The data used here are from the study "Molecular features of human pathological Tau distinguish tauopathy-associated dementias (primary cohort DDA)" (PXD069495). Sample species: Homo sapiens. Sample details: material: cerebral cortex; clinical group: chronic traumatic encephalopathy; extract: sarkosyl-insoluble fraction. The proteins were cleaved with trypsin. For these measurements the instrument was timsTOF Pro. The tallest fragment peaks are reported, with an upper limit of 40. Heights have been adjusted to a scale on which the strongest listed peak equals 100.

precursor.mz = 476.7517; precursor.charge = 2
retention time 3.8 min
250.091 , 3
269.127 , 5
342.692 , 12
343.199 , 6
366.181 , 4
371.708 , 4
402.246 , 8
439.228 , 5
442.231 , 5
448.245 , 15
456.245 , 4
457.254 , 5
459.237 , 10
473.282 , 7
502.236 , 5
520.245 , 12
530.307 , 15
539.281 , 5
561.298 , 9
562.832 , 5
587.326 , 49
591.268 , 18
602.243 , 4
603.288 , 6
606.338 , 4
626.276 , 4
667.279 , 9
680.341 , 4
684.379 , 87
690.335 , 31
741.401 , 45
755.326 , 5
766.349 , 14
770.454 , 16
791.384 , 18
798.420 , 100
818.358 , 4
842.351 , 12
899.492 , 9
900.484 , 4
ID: GPGGPGGAGVAR (confidence 0.99)
Formula: C39H65N15O13
Mass error: +0.2 ppm
Intensity explained: 60%
Protein: Neurogranin (NRGN, Q92686)
Residues: 57-68
Protein's organism: Homo sapiens
Specificity: one end was not made by the enzyme
Order not fixed by the main ion series: G9-R12
Annotation:
250.091 , 3 [unassigned]
269.127 , 5 [b4]
342.692 , 12 [y8^2]
343.199 , 6 [unassigned]
366.181 , 4 [b5]
371.708 , 4 [unassigned]
402.246 , 8 [y4]
439.228 , 5 [internal PGGAGV]
442.231 , 5 [unassigned]
448.245 , 15 [y11^2]
456.245 , 4 [unassigned]
457.254 , 5 [unassigned]
459.237 , 10 [unassigned]
473.282 , 7 [y5]
502.236 , 5 [unassigned]
520.245 , 12 [unassigned]
530.307 , 15 [y6]
539.281 , 5 [unassigned]
561.298 , 9 [unassigned]
562.832 , 5 [unassigned]
587.326 , 49 [y7]
591.268 , 18 [unassigned]
602.243 , 4 [unassigned]
603.288 , 6 [unassigned]
606.338 , 4 [unassigned]
626.276 , 4 [unassigned]
667.279 , 9 [unassigned]
680.341 , 4 [unassigned]
684.379 , 87 [y8]
690.335 , 31 [unassigned]
741.401 , 45 [y9]
755.326 , 5 [unassigned]
766.349 , 14 [unassigned]
770.454 , 16 [unassigned]
791.384 , 18 [unassigned]
798.420 , 100 [y10]
818.358 , 4 [unassigned]
842.351 , 12 [unassigned]
899.492 , 9 [unassigned]
900.484 , 4 [unassigned]